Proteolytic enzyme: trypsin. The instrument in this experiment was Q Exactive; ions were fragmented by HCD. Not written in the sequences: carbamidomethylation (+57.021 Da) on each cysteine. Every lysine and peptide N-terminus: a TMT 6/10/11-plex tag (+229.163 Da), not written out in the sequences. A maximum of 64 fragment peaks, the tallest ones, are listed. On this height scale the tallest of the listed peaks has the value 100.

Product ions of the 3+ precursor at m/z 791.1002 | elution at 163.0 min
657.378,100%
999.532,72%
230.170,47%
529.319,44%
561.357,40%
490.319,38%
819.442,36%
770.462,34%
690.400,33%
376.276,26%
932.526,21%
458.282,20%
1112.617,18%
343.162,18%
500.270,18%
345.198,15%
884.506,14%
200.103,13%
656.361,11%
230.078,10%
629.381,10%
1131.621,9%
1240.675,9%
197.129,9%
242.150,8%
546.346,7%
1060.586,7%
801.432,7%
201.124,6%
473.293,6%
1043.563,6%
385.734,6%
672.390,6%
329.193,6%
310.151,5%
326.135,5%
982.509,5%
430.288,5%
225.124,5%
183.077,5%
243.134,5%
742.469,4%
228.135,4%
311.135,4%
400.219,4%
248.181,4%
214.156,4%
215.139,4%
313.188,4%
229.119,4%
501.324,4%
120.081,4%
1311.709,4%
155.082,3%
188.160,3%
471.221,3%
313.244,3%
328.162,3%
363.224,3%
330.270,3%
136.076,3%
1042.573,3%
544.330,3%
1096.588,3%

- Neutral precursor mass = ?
  2370.279 Da, the result of (m/z minus 1.00728) times 3.

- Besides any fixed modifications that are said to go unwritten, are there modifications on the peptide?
  No modification to report.

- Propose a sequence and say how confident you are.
  #1 DLAQINDLQAQLEEANK | 99%

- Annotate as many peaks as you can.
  {"internal-AQ": 200.103, "internal-DL-CO": 201.124, "internal-QI-CO": 214.156, "internal-LE-CO": 215.139, "internal-LE-H2O": 225.124, "internal-IN": 228.135, "internal-DL": 229.119, "internal-ND": 230.078, "intact tag": 230.170, "internal-QI": 242.150, "internal-LE": 243.134, "internal-LAQ": 313.188, "internal-QAQ": 328.162, "internal-IND": 343.162, "b1": 345.198, "y1": 376.276, "a2": 430.288, "b2": 458.282, "internal-QIND": 471.221, "y2-NH3": 473.293, "y2": 490.319, "a3": 501.324, "b3": 529.319, "y3-NH3": 544.330, "y3": 561.357, "a4": 629.381, "b4": 657.378, "y4-H2O": 672.390, "y4": 690.400, "a5": 742.469, "b5": 770.462, "y5": 819.442, "b6": 884.506, "y6": 932.526, "b7-NH3": 982.509, "b7": 999.532, "y7-H2O": 1042.573, "y7-NH3": 1043.563, "y7": 1060.586, "b8": 1112.617, "y8": 1131.621, "b9": 1240.675, "b10": 1311.709}

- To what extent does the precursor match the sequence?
  The error is -0.4 ppm relative to the theoretical m/z of 791.1005.